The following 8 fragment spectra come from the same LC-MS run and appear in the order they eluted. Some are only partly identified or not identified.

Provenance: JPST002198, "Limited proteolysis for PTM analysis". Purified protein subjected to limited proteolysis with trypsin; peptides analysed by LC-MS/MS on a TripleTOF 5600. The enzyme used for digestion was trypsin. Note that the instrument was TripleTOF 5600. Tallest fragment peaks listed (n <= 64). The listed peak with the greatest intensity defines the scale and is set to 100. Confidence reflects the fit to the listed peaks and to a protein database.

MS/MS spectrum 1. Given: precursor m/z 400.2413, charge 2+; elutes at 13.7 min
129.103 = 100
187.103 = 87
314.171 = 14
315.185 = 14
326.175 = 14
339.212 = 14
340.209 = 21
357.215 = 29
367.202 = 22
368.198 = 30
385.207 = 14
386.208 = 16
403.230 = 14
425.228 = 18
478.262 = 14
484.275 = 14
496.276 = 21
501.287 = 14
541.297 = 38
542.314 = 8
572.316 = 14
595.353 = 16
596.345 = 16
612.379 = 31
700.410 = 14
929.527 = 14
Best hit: no confident match
Measured neutral mass: 798.468 Da

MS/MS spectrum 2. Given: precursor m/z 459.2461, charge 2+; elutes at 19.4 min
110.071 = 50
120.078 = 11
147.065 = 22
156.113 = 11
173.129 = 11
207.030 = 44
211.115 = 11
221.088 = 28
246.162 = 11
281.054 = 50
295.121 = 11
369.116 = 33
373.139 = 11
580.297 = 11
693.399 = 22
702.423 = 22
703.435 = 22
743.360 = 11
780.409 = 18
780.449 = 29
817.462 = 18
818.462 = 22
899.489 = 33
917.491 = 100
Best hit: no confident match
Measured neutral mass: 916.478 Da

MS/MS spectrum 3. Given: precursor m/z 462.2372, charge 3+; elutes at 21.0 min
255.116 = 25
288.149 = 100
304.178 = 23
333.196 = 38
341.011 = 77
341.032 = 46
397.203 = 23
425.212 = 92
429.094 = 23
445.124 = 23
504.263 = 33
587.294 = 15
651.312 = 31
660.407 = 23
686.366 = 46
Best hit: MRHPLVM(ox)GNWK
Match confidence: good
PTMs: oxidation on M7
Chemical formula: C61H97N19O14S2
Measured neutral mass: 1383.690 Da
Stretches of unproven order: M1-R2, P4-M7, G8-N9, W10-K11
Interpreted peaks: b2 288.149, b3 425.212, y6-CH4SO 686.366, y2 333.196, y4 504.263, y5-CH4SO 587.294

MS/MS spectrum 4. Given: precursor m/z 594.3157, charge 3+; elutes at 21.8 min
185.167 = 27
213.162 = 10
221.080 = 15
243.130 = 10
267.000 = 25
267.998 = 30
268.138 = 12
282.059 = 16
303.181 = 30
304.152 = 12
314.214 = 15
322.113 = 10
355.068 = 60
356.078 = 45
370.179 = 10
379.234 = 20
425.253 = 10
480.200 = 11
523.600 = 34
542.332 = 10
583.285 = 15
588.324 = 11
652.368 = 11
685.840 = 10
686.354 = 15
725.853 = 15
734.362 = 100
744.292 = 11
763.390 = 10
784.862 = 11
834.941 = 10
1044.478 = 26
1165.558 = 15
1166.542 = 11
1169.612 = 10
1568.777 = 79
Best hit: LVTPGIRPQGSEAGDQR
Match confidence: good
PTMs: none
Chemical formula: C74H125N25O26
Measured neutral mass: 1779.925 Da
Stretches of unproven order: L1-V2, G5-R7, P8-D15, Q16-R17
Interpreted peaks: y14++ 734.362, y15 1568.777, y15+++ 523.600, y2 303.181, a2 185.167, y10 1044.478, y14-NH3++ 725.853, b2 213.162, y13++ 685.840

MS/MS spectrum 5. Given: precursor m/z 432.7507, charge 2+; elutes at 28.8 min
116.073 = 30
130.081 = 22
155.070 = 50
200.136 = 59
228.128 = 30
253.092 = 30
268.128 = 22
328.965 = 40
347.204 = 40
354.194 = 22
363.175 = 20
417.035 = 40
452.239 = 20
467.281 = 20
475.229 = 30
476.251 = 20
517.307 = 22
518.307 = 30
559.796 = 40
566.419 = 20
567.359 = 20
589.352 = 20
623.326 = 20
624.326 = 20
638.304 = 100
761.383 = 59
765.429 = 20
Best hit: VFTIGATR
Match confidence: speculative
Measured neutral mass: 863.487 Da
Interpreted peaks: y3 347.204, b5 518.307, y5 517.307, y7 765.429

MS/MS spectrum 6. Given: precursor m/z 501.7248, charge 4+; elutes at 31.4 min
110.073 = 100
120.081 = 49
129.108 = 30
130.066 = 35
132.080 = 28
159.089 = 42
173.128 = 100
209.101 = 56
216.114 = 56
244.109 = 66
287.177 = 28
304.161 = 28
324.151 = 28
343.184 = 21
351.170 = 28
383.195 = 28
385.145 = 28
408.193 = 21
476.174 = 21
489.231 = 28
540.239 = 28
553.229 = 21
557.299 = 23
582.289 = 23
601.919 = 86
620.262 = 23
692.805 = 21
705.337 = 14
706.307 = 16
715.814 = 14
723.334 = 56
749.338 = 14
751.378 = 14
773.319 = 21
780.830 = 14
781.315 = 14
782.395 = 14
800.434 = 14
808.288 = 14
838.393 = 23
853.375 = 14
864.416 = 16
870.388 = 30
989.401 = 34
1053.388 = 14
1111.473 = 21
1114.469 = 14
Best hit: TVGWIAHWSEM(ox)HSDGM(ox)K
Match confidence: good
PTMs: oxidation on M11 and oxidation on M16
Chemical formula: C87H126N24O27S2
Measured neutral mass: 2002.870 Da
Stretches of unproven order: T1-V2, G3-W4, A6-W8, S9-H12, S13-D14, G15-K17
Interpreted peaks: Imm-H 110.073, a2 173.128, y15+++ 601.919, Imm-W 159.089, y5-CH4SO 489.231, y3 351.170, b5 557.299, y5 553.229, y7-CH4SO 773.319, y13++ 780.830, y9 1053.388

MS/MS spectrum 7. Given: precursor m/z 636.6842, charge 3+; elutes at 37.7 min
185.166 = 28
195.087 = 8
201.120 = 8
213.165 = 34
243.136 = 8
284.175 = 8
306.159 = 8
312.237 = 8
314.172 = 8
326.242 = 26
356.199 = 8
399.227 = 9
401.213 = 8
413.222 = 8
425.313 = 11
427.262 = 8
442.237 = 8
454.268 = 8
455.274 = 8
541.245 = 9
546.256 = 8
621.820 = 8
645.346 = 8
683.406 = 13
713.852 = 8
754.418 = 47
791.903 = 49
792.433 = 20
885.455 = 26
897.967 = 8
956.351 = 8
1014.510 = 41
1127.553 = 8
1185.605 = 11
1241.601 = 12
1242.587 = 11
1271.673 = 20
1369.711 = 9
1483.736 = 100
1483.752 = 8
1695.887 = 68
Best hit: IVIVGGGAGGLEMATQLGHK
Match confidence: firm
PTMs: none
Chemical formula: C83H142N24O25S
Measured neutral mass: 1907.031 Da
Stretches of unproven order: G7-L11, A14-G18, H19-K20
Interpreted peaks: y16 1483.736, y18 1695.887, y17++ 791.903, y7 754.418, y9 1014.510, a2 185.166, b3 326.242, y8 885.455, b4 425.313, y14 1369.711, int GH 195.087, int LE 243.136, y2 284.175, y15++ 713.852, y19++ 897.967

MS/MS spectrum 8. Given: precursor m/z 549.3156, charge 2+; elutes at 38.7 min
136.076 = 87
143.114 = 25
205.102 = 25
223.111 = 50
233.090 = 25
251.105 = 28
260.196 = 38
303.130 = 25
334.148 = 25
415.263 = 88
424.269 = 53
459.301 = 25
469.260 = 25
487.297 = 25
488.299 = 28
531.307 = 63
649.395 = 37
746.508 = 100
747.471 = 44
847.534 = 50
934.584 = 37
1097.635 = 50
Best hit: no peptide assigned
Measured neutral mass: 1096.617 Da